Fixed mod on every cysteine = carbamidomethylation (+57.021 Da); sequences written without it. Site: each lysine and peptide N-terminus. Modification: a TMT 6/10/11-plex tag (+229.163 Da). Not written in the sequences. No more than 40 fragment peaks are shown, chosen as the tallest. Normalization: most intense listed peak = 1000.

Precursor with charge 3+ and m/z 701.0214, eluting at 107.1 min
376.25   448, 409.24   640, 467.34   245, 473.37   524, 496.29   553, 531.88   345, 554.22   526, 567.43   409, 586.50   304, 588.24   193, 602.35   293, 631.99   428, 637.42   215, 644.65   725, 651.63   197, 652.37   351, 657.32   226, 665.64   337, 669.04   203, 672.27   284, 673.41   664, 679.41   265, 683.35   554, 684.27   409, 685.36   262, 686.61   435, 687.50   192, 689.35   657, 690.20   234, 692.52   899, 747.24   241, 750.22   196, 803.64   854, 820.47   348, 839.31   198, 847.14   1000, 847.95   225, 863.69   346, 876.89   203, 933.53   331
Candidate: SIQDFIEAEDDLSSFR
Conf.: probable
Matched intensity: 41%; Bond coverage: 9 of 15; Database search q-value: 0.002; Source protein: Periostin (POSTN, Q15063); Species: Homo sapiens; Observed mass: 2100.042 Da; Order taken from the database: S1-D4, E7-A8, S14-R16
Marked peaks: 409.24 -> y3 | 467.34 -> b6++ | 496.29 -> y4 | 567.43 -> b8++ | 631.99 -> b9++ | 673.41 -> b4 | 689.35 -> b10++ | 747.24 -> b11++ | 803.64 -> b12++ | 820.47 -> b5 | 839.31 -> y7 | 847.14 -> b13++ | 933.53 -> b6

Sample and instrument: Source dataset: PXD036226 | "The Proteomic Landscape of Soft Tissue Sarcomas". The sample is from Homo sapiens. Recorded for this sample: material: formalin-fixed paraffin-embedded tumour tissue; clinical group: soft tissue sarcoma; mixed: 10 sarcoma patient samples plus pooled reference; fraction: high-pH fraction 04. The peptides result from digestion with trypsin. How were the spectra acquired? On Orbitrap Fusion Lumos, using CID. MS2 resolution: low (0.5 m/z tolerance).